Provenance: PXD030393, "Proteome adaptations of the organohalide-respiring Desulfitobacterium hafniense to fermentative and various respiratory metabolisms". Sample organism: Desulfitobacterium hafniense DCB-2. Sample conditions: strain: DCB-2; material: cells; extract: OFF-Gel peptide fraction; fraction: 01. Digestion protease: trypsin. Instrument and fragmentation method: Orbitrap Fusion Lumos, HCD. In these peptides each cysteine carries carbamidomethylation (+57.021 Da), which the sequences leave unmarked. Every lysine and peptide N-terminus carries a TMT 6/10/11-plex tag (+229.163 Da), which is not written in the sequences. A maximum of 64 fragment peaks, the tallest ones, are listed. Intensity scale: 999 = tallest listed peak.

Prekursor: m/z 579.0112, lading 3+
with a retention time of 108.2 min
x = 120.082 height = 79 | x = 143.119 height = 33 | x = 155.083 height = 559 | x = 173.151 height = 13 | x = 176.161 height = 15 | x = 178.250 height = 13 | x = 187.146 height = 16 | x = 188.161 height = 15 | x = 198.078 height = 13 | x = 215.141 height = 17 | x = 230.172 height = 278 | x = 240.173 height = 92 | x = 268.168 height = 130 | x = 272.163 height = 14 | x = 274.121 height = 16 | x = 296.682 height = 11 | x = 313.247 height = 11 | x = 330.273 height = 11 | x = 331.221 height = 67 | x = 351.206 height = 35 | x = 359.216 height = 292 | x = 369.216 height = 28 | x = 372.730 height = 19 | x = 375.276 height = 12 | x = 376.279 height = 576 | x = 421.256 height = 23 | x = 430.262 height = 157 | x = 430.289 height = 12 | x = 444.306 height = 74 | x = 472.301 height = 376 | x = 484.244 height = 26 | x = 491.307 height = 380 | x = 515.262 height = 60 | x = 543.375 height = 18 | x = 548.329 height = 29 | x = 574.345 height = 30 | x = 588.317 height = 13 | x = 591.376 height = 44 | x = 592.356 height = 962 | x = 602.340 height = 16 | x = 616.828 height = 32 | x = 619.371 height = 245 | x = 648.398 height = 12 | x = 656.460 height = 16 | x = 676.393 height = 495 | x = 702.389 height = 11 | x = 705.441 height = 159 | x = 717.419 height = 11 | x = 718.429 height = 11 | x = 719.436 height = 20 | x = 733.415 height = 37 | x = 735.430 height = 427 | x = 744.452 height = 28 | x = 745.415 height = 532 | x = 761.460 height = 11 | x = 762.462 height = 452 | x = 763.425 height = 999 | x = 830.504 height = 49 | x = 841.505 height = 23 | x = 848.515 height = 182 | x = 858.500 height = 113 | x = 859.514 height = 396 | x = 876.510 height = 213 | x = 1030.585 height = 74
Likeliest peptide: ELFGSIPGITDK - high, 99%
Modified residues: only the fixed ones
Chemical formula: C74[13C]8H133N15[15N]2O23
Theoretical neutral mass: 1733.9969 Da
Precursor error: +8.5 ppm
Share of listed intensity explained: 93%
Backbone bonds with an ion: 11 of 11
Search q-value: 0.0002
Source protein: Anaerobic ribonucleoside-triphosphate reductase (Dhaf_0351, B8G1P5)
Location: 632-643
Neutral mass: 1734.012 Da
Explained peaks:
x = 120.082 height = 79 ion = imm F | x = 143.119 height = 33 ion = none | x = 155.083 height = 559 ion = int(PG) | x = 173.151 height = 13 ion = none | x = 176.161 height = 15 ion = none | x = 178.250 height = 13 ion = none | x = 187.146 height = 16 ion = int(IT-CO) | x = 188.161 height = 15 ion = none | x = 198.078 height = 13 ion = none | x = 215.141 height = 17 ion = int(IT) | x = 230.172 height = 278 ion = intact tag | x = 240.173 height = 92 ion = none | x = 268.168 height = 130 ion = int(IPG) | x = 272.163 height = 14 ion = int(GIT) | x = 274.121 height = 16 ion = none | x = 296.682 height = 11 ion = y3++ | x = 313.247 height = 11 ion = none | x = 330.273 height = 11 ion = none | x = 331.221 height = 67 ion = a1 | x = 351.206 height = 35 ion = none | x = 359.216 height = 292 ion = b1 | x = 369.216 height = 28 ion = int(PGIT) | x = 372.730 height = 19 ion = y5-H2O++ | x = 375.276 height = 12 ion = none | x = 376.279 height = 576 ion = y1 | x = 421.256 height = 23 ion = y6-H2O++ | x = 430.262 height = 157 ion = y6++ | x = 430.289 height = 12 ion = none | x = 444.306 height = 74 ion = a2 | x = 472.301 height = 376 ion = b2 | x = 484.244 height = 26 ion = int(PGITD) | x = 491.307 height = 380 ion = y2 | x = 515.262 height = 60 ion = none | x = 543.375 height = 18 ion = none | x = 548.329 height = 29 ion = none | x = 574.345 height = 30 ion = y3-H2O | x = 588.317 height = 13 ion = none | x = 591.376 height = 44 ion = a3 | x = 592.356 height = 962 ion = y3 | x = 602.340 height = 16 ion = none | x = 616.828 height = 32 ion = none | x = 619.371 height = 245 ion = b3 | x = 648.398 height = 12 ion = a4 | x = 656.460 height = 16 ion = none | x = 676.393 height = 495 ion = b4 | x = 702.389 height = 11 ion = none | x = 705.441 height = 159 ion = y4 | x = 717.419 height = 11 ion = none | x = 718.429 height = 11 ion = none | x = 719.436 height = 20 ion = none | x = 733.415 height = 37 ion = none | x = 735.430 height = 427 ion = a5 | x = 744.452 height = 28 ion = y5-H2O | x = 745.415 height = 532 ion = b5-H2O | x = 761.460 height = 11 ion = none | x = 762.462 height = 452 ion = y5 | x = 763.425 height = 999 ion = b5 | x = 830.504 height = 49 ion = none | x = 841.505 height = 23 ion = y6-H2O | x = 848.515 height = 182 ion = a6 | x = 858.500 height = 113 ion = b6-H2O | x = 859.514 height = 396 ion = y6 | x = 876.510 height = 213 ion = b6 | x = 1030.585 height = 74 ion = b8